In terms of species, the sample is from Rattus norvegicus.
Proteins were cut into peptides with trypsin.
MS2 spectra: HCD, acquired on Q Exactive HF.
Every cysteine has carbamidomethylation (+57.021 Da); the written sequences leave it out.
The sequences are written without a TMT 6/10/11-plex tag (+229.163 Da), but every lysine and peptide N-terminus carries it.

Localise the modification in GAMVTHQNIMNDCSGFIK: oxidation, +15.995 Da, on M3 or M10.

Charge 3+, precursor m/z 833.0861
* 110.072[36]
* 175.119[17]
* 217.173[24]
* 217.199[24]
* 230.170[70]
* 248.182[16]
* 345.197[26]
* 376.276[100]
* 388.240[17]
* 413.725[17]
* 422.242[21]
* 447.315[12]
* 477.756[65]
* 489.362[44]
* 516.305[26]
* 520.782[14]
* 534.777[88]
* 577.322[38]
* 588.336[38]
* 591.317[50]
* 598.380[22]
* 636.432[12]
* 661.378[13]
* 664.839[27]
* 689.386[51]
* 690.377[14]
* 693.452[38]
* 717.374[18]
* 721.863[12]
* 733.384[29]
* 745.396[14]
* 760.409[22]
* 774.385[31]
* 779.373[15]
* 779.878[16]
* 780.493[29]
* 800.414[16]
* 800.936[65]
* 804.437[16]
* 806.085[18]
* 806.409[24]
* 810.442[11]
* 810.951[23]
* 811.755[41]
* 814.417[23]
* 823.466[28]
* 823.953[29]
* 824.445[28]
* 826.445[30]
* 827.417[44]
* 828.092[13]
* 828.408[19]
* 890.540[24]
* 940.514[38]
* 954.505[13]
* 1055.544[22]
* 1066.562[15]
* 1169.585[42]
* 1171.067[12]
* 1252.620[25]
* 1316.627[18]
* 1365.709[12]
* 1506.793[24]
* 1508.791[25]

The observation of b7²⁺ at 477.756, b8²⁺ at 534.777 and b5 at 689.386 is consistent with M10 and inconsistent with M3. With the modification at M10, the peptide reads GAMVTHQNIM[Oxidation]NDCSGFIK.

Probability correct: 99%
Annotation: 376.276 (y1), 489.362 (y2), 636.432 (y3), 693.452 (y4), 940.514 (y6), 1055.544 (y7), 1169.585 (y8), 1316.627 (y9), 588.336 (b4), 689.386 (b5), 826.445 (b6), 413.725 (b6²⁺), 954.505 (b7), 477.756 (b7²⁺), 534.777 (b8²⁺), 591.317 (b9²⁺), 664.839 (b10²⁺), 721.863 (b11²⁺), 779.373 (b12²⁺), 1252.620 (y9-CH4SO), 1365.709 (y10-CH4SO), 811.755 (parent-CH4SO³⁺), 827.417 (parent-NH3³⁺), 110.072 (imm. H), 230.170 (whole tag), 779.878 (b12²⁺ iso1)